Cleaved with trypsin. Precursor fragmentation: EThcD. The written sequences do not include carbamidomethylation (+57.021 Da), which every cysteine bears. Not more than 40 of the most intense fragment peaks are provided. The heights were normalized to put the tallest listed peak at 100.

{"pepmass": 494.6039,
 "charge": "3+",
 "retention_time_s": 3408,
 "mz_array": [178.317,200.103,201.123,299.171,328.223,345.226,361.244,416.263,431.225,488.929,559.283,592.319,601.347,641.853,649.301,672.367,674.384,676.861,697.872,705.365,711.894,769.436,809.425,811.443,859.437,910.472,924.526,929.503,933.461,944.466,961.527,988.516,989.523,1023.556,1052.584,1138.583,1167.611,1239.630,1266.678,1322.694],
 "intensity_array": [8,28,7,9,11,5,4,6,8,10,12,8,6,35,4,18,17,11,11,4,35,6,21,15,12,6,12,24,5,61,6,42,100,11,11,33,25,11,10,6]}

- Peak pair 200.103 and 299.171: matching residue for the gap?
  The gap comes to 99.068. The residue that fits is valine (V), residue mass 99.068.

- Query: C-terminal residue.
  K, lysine.

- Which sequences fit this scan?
  AQVDQLHTLDTLK - 99%

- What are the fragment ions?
  200.10 b2
299.17 b3
345.23 z3
361.24 y3
431.23 c4
488.93 prec-NH3+++
559.28 c5
592.32 y10++
641.85 y11++
672.37 c6
674.38 z6
676.86 c12++
697.87 z12++
809.43 c7
811.44 z7
910.47 c8
924.53 z8
988.52 b9-H2O
1023.56 c9
1052.58 z9
1138.58 c10
1167.61 z10
1239.63 c11
1266.68 z11

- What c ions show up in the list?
  c4, c5, c6, c7, c8, c9, c10, c11 and c12.